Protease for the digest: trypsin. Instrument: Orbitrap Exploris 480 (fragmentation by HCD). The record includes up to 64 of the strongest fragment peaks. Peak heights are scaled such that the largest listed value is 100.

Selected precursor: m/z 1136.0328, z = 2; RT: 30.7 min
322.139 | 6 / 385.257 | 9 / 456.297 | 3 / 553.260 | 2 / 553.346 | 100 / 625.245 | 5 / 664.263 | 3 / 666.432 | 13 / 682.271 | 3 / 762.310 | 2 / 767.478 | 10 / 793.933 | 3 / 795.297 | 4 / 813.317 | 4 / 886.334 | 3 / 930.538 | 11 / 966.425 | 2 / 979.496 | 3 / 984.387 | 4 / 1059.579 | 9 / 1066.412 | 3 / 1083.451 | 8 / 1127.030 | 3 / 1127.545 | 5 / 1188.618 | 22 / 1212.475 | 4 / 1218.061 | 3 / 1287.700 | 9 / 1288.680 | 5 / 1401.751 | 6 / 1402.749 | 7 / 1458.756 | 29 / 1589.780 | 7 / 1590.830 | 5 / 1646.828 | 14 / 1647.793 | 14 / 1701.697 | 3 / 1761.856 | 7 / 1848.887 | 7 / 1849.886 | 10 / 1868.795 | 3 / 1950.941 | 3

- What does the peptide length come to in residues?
  Length: 21 residues.

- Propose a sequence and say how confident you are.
  TGYTSDGMGNVEEYTIPAPLR
How sure: 99%
Next best: -

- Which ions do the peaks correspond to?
  m/z 553.346: y5
m/z 1458.756: y13
m/z 1188.618: y10
m/z 1646.828: y15
m/z 666.432: y6
m/z 930.538: y8
m/z 1849.886: y17 isotope
m/z 767.478: y7
m/z 385.257: y3
m/z 1287.700: y11
m/z 1059.579: y9
m/z 1083.451: b11
m/z 1761.856: y16
m/z 1402.749: y12 isotope
m/z 1589.780: y14
m/z 1848.887: y17
m/z 322.139: b3
m/z 1401.751: y12
m/z 625.245: b6
m/z 984.387: b10
m/z 795.297: b8-H2O
m/z 813.317: b8
m/z 1212.475: b12
m/z 1701.697: b16-NH3
m/z 1066.412: b11-NH3
m/z 1868.795: b18-H2O
m/z 1127.030: precursor-H2O(2+)
m/z 456.297: y4
m/z 682.271: b7
m/z 664.263: b7-H2O

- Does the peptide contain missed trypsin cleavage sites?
  No.

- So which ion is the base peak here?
  Peak at m/z 553.346, assigned y5: the last 5 residues (PAPLR), charge 1+.

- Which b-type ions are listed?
  b3, b6, b7, b8, b10, b11 and b12.

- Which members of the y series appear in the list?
  y3, y4, y5, y6, y7, y8, y9, y10, y11, y12, y13, y14, y15, y16 and y17.